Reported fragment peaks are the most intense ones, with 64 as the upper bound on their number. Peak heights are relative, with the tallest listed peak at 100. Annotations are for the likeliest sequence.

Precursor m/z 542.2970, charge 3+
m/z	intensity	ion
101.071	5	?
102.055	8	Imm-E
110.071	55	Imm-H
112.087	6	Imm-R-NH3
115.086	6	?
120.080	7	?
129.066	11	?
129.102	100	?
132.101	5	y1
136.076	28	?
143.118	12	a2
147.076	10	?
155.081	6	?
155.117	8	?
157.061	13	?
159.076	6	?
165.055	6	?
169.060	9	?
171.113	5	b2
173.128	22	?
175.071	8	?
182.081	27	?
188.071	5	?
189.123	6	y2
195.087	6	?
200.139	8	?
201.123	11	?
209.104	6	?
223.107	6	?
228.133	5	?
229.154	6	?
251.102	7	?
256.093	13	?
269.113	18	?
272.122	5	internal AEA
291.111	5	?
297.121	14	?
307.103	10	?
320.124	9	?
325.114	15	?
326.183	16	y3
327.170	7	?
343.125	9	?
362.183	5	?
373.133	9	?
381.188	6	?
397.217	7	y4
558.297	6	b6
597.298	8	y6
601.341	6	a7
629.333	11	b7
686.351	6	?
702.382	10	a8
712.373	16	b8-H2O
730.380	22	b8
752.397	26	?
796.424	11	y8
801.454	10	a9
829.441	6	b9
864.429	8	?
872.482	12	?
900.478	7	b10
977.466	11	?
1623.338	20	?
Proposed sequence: GLRSGSATVAKAEAHGL
Confidence: 0.99
Modifications: none
Matched intensity: 31%
Backbone bonds with an ion: 11 of 16
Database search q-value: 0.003
From protein: Ketol-acid reductoisomerase (NADP(+)) (ilvC, Q9HVA2)
Neutral mass: 1623.869 Da
Stretches of unproven order: G1-L2, R3-S6, A12-E13

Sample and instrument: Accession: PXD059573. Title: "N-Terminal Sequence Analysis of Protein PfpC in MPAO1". Material from Pseudomonas aeruginosa PAO1 was analysed. Recorded for this sample: strain: MPAO1; extract: in-gel protease digest. Peptides were generated by digestion with chymotrypsin. Instrument = Q Exactive HF.